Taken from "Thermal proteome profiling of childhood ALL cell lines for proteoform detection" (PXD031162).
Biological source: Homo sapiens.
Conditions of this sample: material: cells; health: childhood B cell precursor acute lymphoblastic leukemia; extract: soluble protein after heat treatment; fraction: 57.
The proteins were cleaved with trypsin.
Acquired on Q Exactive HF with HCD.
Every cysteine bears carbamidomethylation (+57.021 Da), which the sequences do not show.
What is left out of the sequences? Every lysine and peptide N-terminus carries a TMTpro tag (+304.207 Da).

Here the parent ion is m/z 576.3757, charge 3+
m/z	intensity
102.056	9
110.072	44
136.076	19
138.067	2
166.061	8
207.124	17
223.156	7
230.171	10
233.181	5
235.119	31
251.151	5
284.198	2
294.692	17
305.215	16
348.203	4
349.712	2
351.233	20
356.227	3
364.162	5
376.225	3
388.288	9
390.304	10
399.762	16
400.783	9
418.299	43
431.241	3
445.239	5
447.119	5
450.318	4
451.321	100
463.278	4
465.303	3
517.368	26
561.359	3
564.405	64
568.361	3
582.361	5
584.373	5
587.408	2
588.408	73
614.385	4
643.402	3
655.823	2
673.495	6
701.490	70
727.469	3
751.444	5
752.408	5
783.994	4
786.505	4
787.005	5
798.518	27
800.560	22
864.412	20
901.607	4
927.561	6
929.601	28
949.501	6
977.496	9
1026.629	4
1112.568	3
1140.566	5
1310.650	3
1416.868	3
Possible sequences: unassigned